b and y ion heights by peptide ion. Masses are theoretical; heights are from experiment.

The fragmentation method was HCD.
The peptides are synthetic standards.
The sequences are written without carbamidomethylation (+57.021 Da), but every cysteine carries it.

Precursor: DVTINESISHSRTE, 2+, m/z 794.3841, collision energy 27
215.103 25 b2
316.150 75 b3
405.209 8 y3
429.234 8 b4
492.241 33 y4
580.271 33 y10++
629.300 33 y5
636.813 42 y11++
670.334 17 b12++
672.320 17 b6
687.336 100 y12++
716.332 67 y6
720.857 17 b13++
736.871 25 y13++
829.416 25 y7
916.448 50 y8
1045.491 33 y9
1159.534 83 y10
1272.618 17 y11
1373.666 8 y12

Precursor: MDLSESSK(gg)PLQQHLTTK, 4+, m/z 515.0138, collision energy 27
147.113 11 y1
247.075 28 b2
248.160 3 y2
349.208 7 y3
355.873 14 y9+++
360.159 5 b3
428.238 3 y7++
436.586 5 y10+++
462.292 4 y4
465.597 4 y11+++
484.780 3 y8++
494.607 9 y12+++
533.306 100 y9++
566.632 29 y14+++
599.351 7 y5
604.327 24 y15+++
642.669 18 y16+++
654.375 11 y10++
697.891 14 y11++
727.410 10 y6
741.407 39 y12++
805.928 22 y13++
849.444 69 y14++
855.468 11 y7
1065.605 21 y9

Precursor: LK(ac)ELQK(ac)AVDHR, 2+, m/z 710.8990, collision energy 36
175.119 20 y1
284.197 40 b2
312.178 100 y2
413.239 29 b3
427.205 10 y3
526.273 6 y4
569.304 1 y9++
597.310 19 y5
654.357 5 y10++
767.416 19 y6
895.474 19 y7
1008.559 26 y8
1137.601 38 y9
1307.707 1 y10

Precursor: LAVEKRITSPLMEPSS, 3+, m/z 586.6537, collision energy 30
106.050 18 y1
185.128 19 b2
193.082 12 y2
284.197 7 b3
290.135 86 y3
413.239 3 b4
419.177 2 y4
499.803 5 b9++
548.330 6 b10++
604.872 44 b11++
670.392 41 b12++
697.436 4 b6
734.913 100 b13++
783.440 4 b14++
810.520 2 b7
826.956 7 b15++
911.567 3 b8
998.599 4 b9
1208.736 4 b11
1339.777 2 b12
1468.819 1 b13

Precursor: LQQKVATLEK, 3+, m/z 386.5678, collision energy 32
147.113 95 y1
242.150 42 b2
245.647 2 y4++
276.155 69 y2
370.208 13 b3
385.232 4 b7++
389.239 46 y3
394.747 12 y7++
490.287 57 y4
498.303 4 b4
506.295 6 b9++
561.324 100 y5
597.372 5 b5
660.393 60 y6
668.409 2 b6
769.457 3 b7
788.488 27 y7

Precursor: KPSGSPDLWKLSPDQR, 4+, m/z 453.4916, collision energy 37
157.097 4 b3++
175.119 13 y1
226.155 13 b2
258.132 13 y4++
301.648 1 y5++
303.178 100 y2
313.187 7 b3
370.208 7 b4
418.204 17 y3
422.238 8 y7++
457.241 52 b5
515.257 30 y4
529.271 1 y14+++
602.289 37 y5
629.333 1 y10++
669.320 29 b7
715.373 50 y6
782.404 6 b8
843.468 16 y7
968.484 6 b9
1029.548 2 y8

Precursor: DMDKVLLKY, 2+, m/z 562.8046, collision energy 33
182.081 54 y1
247.075 32 b2
310.176 100 y2
362.102 17 b3
382.257 7 y6++
423.260 20 y3
439.771 13 y7++
472.268 3 b8++
490.197 30 b4
505.291 19 y8++
536.344 18 y4
589.265 73 b5
635.413 16 y5
702.349 82 b6
763.508 12 y6
815.433 45 b7
878.535 26 y7
943.528 3 b8

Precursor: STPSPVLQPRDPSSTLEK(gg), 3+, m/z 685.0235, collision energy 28
189.087 21 b2
261.156 41 y1
373.172 2 b4
390.198 17 y2
503.282 5 y3
589.812 2 b11++
604.330 4 y4
622.318 70 y10++
681.854 7 b13++
686.347 4 y11++
742.889 12 y12++
792.423 5 y13++
832.436 8 b16++
840.949 100 y14++
875.447 11 y7
884.465 20 y15++
932.992 68 y16++
1178.616 2 b11
1243.628 20 y10
1362.701 2 b13
1371.686 4 y11
1484.770 4 y12

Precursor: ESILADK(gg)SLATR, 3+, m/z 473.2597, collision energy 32
175.119 16 y1
217.082 8 b2
230.648 2 y4++
276.167 19 y2
330.166 10 b3
347.204 72 y3
395.233 18 y6++
452.746 15 y7++
460.288 42 y4
488.265 23 y8++
514.287 1 b5
544.807 17 y9++
547.320 100 y5
601.349 2 y10++
629.314 7 b6
789.458 10 y6
904.485 21 y7
975.522 20 y8
1088.606 4 y9

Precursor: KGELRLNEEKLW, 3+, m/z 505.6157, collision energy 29
205.097 56 y1
315.166 2 b3
318.181 23 y2
428.250 6 b4
446.276 4 y3
470.764 4 b8++
535.285 19 b9++
544.298 4 y8++
575.319 4 y4
599.333 60 b10++
600.840 15 y9++
655.875 60 b11++
665.362 19 y10++
693.872 100 y11++
1069.564 17 b9

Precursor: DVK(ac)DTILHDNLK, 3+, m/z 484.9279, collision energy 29
147.113 23 y1
215.103 17 b2
260.197 4 y2
313.666 4 y5++
370.208 4 y6++
374.240 12 y3
385.208 8 b3
477.274 8 y8++
489.267 19 y4
534.788 33 y9++
619.841 100 y10++
626.326 37 y5
739.410 30 y6
852.494 5 y7
953.541 10 y8
1068.568 4 y9

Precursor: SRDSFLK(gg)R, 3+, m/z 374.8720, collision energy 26
175.119 25 y1
223.603 2 b4++
244.140 4 b2
265.674 4 y3++
297.138 3 b5++
353.680 1 b6++
359.167 21 b3
417.257 74 y2
446.199 75 b4
518.288 2 y7++
530.341 45 y3
593.268 100 b5
677.409 2 y4
706.352 7 b6

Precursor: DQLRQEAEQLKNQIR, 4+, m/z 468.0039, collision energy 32
175.119 27 y1
244.093 19 b2
288.203 11 y2
329.703 11 y5++
386.245 9 y6++
416.262 9 y3
450.275 11 y7++
504.946 27 y12+++
513.278 6 b4
514.796 13 y8++
530.305 48 y4
542.641 100 y13+++
550.315 23 y9++
585.327 9 y14+++
614.836 8 y10++
658.399 33 y5
670.352 7 b11++
678.865 4 y11++
727.373 8 b12++
771.484 14 y6
899.542 4 y7

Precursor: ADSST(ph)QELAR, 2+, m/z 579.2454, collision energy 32
175.119 37 y1
187.071 90 b2
246.156 52 y2
274.103 36 b3
308.674 5 y5++
359.240 56 y3
361.135 4 b4
486.213 16 y8++
488.283 100 y4
616.341 79 y5
797.355 14 y6
884.387 16 y7
971.419 32 y8